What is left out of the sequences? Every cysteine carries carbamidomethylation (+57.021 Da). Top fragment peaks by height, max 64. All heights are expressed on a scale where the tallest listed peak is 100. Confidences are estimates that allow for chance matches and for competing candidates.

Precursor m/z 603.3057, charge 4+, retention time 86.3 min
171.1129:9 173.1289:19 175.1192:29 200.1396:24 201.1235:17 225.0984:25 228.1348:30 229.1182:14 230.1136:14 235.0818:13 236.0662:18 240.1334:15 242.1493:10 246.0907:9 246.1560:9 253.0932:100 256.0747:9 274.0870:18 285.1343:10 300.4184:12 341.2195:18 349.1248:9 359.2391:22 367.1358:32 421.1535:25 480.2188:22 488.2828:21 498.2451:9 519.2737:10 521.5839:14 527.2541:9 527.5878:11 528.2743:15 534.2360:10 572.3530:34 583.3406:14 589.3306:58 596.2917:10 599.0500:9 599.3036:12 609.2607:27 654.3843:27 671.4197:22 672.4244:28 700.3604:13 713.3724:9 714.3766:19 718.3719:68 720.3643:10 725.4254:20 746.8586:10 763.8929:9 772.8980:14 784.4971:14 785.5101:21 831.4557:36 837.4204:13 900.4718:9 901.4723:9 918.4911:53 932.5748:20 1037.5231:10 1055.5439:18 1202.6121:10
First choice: DHNLEKETQLFHSLETELAR (prob. 99%)
Calculated mass: 2409.1925 Da
Explained intensity: 68%
Protein: Transcobalamin 1 (TCN1, A0A0B4UD87)
Protein positions: 58-77
Observed mass: 2409.194 Da
Residues the ladder does not order: D1-H2, T8-L10
Matched peaks: internal SL-CO at 173.1289 | y1 at 175.1192 | internal NL-CO at 200.1396 | internal SL at 201.1235 | a2 at 225.0984 | internal NL at 228.1348 | internal TQ at 230.1136 | b2-H2O at 235.0818 | internal QL at 242.1493 | y2 at 246.1560 | b2 at 253.0932 | internal FH at 285.1343 | b3-H2O at 349.1248 | y3 at 359.2391 | b3 at 367.1358 | b4 at 480.2188 | y4 at 488.2828 | b12³⁺ at 498.2451 | y9-H2O²⁺ at 519.2737 | b13³⁺ at 527.2541 | b13³⁺ M+1 at 527.5878 | y9²⁺ at 528.2743 | y5 at 589.3306 | b10-NH3²⁺ at 596.2917 | parent-NH3⁴⁺ at 599.0500 | parent-NH3⁴⁺ M+1 at 599.3036 | b5 at 609.2607 | y6-H2O at 700.3604 | y12-H2O²⁺ at 713.3724 | y6 at 718.3719 | b12²⁺ at 746.8586 | y13-H2O²⁺ at 763.8929 | y13²⁺ at 772.8980 | y7 at 831.4557 | y14²⁺ at 837.4204 | y8-H2O at 900.4718 | y15²⁺ at 901.4723 | y8 at 918.4911 | y9-H2O at 1037.5231 | y9 at 1055.5439 | y10 at 1202.6121

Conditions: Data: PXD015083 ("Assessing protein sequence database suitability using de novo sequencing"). Recorded for this sample: organism: Leucoraja erinacea (little skate); material: ampullae of Lorenzini hydrogel; extract: tryptic digest, MCX solid phase extraction. Enzyme used for proteolysis: trypsin. Ion dissociation was performed by HCD.